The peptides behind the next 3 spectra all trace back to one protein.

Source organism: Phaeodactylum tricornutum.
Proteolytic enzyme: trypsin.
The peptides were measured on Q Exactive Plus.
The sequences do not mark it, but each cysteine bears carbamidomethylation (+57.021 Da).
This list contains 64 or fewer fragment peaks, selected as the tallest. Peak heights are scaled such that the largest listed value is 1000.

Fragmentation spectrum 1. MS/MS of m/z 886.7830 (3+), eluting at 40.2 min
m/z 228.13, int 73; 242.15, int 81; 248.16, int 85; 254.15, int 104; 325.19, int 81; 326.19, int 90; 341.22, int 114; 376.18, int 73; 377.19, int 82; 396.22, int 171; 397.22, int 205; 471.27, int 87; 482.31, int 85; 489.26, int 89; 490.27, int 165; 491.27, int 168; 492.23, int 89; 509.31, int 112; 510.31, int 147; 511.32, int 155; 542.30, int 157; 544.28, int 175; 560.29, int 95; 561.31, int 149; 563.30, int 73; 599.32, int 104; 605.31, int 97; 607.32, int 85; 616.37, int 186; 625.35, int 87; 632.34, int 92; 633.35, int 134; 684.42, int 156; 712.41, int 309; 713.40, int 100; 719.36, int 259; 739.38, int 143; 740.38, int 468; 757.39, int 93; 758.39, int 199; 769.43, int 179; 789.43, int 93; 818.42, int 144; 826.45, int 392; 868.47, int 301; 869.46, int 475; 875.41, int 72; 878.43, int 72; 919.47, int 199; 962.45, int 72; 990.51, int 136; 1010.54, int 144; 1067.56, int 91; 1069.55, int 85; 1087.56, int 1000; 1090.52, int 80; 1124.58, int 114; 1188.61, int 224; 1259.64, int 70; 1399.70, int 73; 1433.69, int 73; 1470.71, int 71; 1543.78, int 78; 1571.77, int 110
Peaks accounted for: y2+ (248.16), y4+ (492.23), y5+ (605.31), y6+ (719.36), y7+ (818.42), y8+ (919.47), y9+ (990.51), y10+ (1087.56), y10++ (544.28), y11+ (1188.61), y12+ (1259.64), y14+ (1433.69), b5+ (471.27), b6+ (542.30), b7+ (599.32), b8+ (712.41), b9+ (769.43), b10+ (826.45), b12+ (1010.54), b13+ (1067.56), b14+ (1124.58), b17+ (1399.70), b18+ (1470.71), b19+ (1571.77), y10-H2O+ (1069.55), a8+ (684.42), a19+ (1543.78), int(NL) (228.13), int(GIA) (242.15), int(LGGP) (325.19)
Possible peptides:
1. SRGGIAGLGGPSGGTSSATPATVNLDETK [secure, 99%]

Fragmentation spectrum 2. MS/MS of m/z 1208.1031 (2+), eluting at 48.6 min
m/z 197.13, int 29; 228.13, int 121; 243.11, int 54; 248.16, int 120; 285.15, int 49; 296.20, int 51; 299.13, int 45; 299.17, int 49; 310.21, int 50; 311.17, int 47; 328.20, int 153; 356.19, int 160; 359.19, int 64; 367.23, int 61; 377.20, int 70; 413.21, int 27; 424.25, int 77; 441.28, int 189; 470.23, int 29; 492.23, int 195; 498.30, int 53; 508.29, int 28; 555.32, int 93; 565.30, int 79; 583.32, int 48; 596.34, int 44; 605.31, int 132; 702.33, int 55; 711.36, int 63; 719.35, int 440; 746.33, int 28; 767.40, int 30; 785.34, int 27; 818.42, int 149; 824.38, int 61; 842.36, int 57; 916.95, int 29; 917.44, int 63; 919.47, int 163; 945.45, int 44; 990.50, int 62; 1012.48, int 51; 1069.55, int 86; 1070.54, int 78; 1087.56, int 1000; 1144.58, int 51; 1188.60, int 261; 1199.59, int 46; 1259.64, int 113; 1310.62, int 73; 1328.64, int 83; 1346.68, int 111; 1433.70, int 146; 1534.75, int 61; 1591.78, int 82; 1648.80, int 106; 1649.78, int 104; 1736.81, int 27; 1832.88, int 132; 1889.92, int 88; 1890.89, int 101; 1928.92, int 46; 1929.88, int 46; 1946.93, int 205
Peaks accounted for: y2+ (248.16), y3+ (377.20), y4+ (492.23), y5+ (605.31), y6+ (719.35), y7+ (818.42), y8+ (919.47), y9+ (990.50), y10+ (1087.56), y11+ (1188.60), y12+ (1259.64), y13+ (1346.68), y14+ (1433.70), y15+ (1534.75), y16+ (1591.78), y17+ (1648.80), y19+ (1832.88), y19++ (916.95), y20+ (1889.92), y20++ (945.45), y21+ (1946.93), b3+ (228.13), b4+ (299.17), b5+ (356.19), b8+ (583.32), b10+ (767.40), b17+ (1328.64), y3-H2O+ (359.19), y6-NH3+ (702.33), y10-H2O+ (1069.55), y10-NH3+ (1070.54), y21-H2O+ (1928.92), y21-NH3+ (1929.88), b7-H2O+ (508.29), b8-H2O+ (565.30), b17-H2O+ (1310.62), a5+ (328.20), a8+ (555.32), precursor-NH3++ (1199.59), int(GLGG) (285.15), int(GGPS) (299.13), int(PATVNL) (596.34), y19++ 13C (917.44)
Possible peptides:
1. GGIAGLGGPSGGTSSATPATVNLDETK [secure, 99%]

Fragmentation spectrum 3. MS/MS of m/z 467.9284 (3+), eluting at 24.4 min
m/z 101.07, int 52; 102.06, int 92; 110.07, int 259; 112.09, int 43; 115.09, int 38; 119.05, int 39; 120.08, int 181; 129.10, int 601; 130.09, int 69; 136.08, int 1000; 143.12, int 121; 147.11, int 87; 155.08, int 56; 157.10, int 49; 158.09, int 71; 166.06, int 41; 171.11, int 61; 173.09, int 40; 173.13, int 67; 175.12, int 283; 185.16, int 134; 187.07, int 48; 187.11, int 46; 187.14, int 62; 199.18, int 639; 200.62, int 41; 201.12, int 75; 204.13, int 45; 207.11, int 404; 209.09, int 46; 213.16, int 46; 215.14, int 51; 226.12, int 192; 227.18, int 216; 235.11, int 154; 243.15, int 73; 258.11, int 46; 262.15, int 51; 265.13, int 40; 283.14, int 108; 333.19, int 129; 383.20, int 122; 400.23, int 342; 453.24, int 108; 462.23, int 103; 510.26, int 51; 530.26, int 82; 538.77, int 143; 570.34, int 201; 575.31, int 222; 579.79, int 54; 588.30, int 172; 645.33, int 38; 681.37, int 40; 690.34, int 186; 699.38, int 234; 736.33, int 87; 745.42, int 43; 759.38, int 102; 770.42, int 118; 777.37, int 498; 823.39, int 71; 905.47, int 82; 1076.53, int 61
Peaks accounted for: y1+ (175.12), y2+ (262.15), y3+ (333.19), y4+ (462.23), y5+ (575.31), y6+ (690.34), y7+ (777.37), y8+ (905.47), y8++ (453.24), y9++ (510.26), y10+ (1076.53), y10++ (538.77), y11++ (588.30), b2+ (227.18), y1-NH3+ (158.09), y10-NH3++ (530.26), y11-NH3++ (579.79), a2+ (199.18), immonium E (102.06), immonium R-NH3 (112.09)
Possible peptides:
1. LLVGNKSDLEASR [secure, 99%]
Probably mixed in: YAEGLPGAR, 2+, precursor 467.24. Ions: b2+ (235.11), y4+ (400.23), y6+ (570.34), y7+ (699.38), y8+ (770.42)

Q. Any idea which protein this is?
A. Uncharacterized protein (PTTT1_LOCUS43158, A0A8J9X5V5).

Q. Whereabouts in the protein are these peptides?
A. LLVGNKSDLEASR (128-140), SRGGIAGLGGPSGGTSSATPATVNLDETK (190-218), GGIAGLGGPSGGTSSATPATVNLDETK (192-218).

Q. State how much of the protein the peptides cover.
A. 42 of its 229 residues (18%).